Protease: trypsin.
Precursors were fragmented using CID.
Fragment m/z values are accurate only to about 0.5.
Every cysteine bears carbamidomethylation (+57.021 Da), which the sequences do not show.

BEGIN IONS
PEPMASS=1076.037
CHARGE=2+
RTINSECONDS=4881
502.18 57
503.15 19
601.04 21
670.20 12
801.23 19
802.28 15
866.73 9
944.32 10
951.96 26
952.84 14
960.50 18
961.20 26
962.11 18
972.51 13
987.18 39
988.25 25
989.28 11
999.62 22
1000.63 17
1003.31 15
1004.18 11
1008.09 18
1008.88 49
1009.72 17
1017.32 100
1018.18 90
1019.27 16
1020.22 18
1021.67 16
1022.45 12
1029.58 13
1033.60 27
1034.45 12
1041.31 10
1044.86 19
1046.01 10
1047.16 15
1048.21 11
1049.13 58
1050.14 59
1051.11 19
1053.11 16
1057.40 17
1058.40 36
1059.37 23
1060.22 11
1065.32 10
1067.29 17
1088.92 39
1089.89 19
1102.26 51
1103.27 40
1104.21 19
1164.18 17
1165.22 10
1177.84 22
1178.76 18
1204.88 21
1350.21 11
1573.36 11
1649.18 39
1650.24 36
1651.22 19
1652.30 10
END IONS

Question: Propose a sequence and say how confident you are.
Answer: KFLLPAMWDPQSSACSTLV
Confidence in the match: 0.99
Could also be: -

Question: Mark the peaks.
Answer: 951.96 is y9, 1049.13 is y10 +P, 1164.18 is y11 +D, 1350.21 is y12 +W, 502.18 is b4, 670.20 is b6 +PA, 801.23 is b7 +M, 987.18 is b8 +W, 1102.26 is b9 +D, 1017.32 is b18++, 503.15 is b4 isotope, 952.84 is y9 isotope, 988.25 is b8 isotope, 1103.27 is b9 isotope, 1165.22 is y11 isotope

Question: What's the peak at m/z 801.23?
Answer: That peak, m/z 801.23, is b7: the first 7 residues (KFLLPAM), charge 1+.